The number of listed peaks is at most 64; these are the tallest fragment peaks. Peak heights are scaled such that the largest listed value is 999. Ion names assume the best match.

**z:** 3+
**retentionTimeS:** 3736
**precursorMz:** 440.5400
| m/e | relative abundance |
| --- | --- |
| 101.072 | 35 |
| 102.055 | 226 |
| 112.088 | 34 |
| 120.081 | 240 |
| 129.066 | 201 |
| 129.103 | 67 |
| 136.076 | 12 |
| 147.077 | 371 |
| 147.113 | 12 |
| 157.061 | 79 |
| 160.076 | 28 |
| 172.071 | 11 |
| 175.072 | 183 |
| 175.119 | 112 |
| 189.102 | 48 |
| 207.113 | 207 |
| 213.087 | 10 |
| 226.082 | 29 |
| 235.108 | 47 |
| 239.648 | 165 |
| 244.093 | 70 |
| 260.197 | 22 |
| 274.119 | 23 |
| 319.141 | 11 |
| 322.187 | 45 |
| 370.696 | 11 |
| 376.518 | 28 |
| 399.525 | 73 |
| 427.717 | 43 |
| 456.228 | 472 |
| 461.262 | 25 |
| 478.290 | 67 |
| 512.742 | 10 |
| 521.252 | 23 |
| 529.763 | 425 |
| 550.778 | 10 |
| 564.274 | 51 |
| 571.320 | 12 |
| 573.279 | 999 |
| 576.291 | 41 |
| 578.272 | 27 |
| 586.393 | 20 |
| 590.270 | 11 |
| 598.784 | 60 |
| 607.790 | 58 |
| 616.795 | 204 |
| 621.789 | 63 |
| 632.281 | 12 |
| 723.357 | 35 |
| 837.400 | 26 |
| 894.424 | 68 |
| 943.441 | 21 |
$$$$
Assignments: 175.119 = y1 | 322.187 = y2 | 478.290 = y3 | 239.648 = y3(2+) | 370.696 = y5(2+) | 427.717 = y6(2+) | 456.228 = y7(2+) | 529.763 = y8(2+) | 573.279 = y9(2+) | 616.795 = y10(2+) | 175.072 = b2 | 461.262 = y3-NH3 | 576.291 = y4-NH3 | 723.357 = y5-NH3 | 837.400 = y6-NH3 | 894.424 = y7-NH3 | 521.252 = y8-NH3(2+) | 564.274 = y9-H2O(2+) | 607.790 = y10-H2O(2+) | 157.061 = b2-H2O | 244.093 = b3-H2O | 147.077 = a2 | 172.071 = internal GN | 207.113 = internal SF-CO | 235.108 = internal SF | 319.141 = internal FGN | 112.088 = immonium R-NH3 | 120.081 = immonium F
Likeliest peptide: SSSFGNFDRFR
How sure: probable, 90%
Formula: C58H82N18O18
Theoretical neutral mass: 1318.6054 Da
Precursor error: -5.5 ppm
Matched intensity: 80%
Cleavages seen: 9 of 10
Residues the ladder does not order: F7-D8

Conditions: Taxon: Homo sapiens. Sample details: strain: K562; material: cytoplasmic fraction; extract: total protein; method: nanoLC-MS/MS Q Exactive Plus, data-dependent; fraction: unfractionated. Protein digestion was performed with trypsin. Fragmentation mode: HCD.